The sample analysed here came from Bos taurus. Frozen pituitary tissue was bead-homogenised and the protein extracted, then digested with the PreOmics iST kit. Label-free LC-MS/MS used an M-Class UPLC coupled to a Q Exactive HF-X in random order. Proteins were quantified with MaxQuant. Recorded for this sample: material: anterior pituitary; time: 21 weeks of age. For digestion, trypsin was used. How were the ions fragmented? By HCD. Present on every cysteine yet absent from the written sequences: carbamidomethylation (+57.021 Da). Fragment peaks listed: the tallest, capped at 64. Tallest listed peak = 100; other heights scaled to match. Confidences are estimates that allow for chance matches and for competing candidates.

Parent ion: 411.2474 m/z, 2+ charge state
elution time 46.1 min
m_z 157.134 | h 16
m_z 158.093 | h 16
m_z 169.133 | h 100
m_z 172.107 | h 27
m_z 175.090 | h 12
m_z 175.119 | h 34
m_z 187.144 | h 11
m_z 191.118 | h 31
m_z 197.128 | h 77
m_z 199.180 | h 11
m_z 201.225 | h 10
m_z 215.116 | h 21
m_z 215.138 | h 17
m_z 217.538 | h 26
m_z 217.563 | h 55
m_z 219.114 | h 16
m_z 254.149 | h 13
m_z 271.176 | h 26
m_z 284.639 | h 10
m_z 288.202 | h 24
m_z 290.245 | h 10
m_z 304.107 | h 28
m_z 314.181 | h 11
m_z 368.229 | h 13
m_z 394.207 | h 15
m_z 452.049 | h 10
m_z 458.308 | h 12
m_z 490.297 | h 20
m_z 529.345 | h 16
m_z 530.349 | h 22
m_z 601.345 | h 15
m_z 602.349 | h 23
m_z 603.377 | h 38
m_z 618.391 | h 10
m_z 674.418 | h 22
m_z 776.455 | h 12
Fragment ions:
175.119 → y_1 +R
288.202 → y_2 +L
490.297 → y_4 +TT
603.377 → y_5 +L
674.418 → y_6 +A
219.114 → b_2 +FA
158.093 → y_1-NH3
271.176 → y_2-NH3
314.181 → b_3-H2O
191.118 → a_2
Peptide candidates:
1. FALTTLR | secure
Modified residues: none
Molecular formula: C38H64N10O10
Precursor mass error: -0.5 ppm
Intensity explained: 29%
Bonds covered: 5 of 6
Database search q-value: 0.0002
Neutral mass: 820.480 Da
Residues whose order the peaks leave open: none